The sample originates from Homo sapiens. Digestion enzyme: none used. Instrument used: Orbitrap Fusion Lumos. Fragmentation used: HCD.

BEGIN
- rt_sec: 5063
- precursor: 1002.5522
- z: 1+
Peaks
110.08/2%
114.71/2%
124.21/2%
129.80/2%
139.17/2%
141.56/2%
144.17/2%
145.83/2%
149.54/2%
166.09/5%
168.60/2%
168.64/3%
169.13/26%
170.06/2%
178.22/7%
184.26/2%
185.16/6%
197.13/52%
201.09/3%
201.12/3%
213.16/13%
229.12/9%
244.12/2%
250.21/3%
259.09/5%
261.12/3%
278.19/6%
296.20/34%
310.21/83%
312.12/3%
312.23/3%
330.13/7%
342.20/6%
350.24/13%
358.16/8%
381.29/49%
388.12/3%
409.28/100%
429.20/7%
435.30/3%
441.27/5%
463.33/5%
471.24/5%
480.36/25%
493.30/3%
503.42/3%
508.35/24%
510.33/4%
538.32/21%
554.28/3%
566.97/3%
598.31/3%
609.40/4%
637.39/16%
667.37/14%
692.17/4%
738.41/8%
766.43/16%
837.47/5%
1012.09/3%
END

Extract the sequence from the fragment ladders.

In neutral form, the 1+ precursor at m/z 1002.5522 has a mass of 1001.545 Da.

b-ion ladder, read starting at the N-terminus, from a single proton (1.007):
b2 197.13: +196.12 = possibly P + V (order not shown)
b3 296.20: +99.07 = V
b4 409.28: +113.08 = L/I
b5 508.35: +99.07 = V
b6 637.39: +129.04 = E
b7 766.43: +129.04 = E
b8 837.47: +71.04 = A
Delta mass, final b ion to full peptide (MH+ minus water): 147.07 = F

The steps fix [196.12]VLVEEAF, where a mass stands for residues that they leave open. Each L may be isoleucine.

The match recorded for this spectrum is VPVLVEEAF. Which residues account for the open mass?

- VP: calculated 196.121, observed 196.12
Calculated mass 1001.543 Da; observed 1001.545 Da.

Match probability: 99%
Fragment assignments: 166.09 y1, 197.13 b2, 296.20 b3, 409.28 b4, 508.35 b5, 637.39 b6, 766.43 b7, 837.47 b8, 169.13 a2, 381.29 a4, 480.36 a5, 609.40 a6, 185.16 internal-VL-28, 201.09 internal-EA, 201.12 internal-VE-28, 213.16 internal-VL, 229.12 internal-VE, 259.09 internal-EE, 310.21 internal-PVL, 312.12 internal-EEA-18, 312.23 internal-VLV, 330.13 internal-EEA, 342.20 internal-LVE, 358.16 internal-VEE, 429.20 internal-VEEA, 441.27 internal-VLVE, 471.24 internal-LVEE, 538.32 internal-PVLVE, 667.37 internal-PVLVEE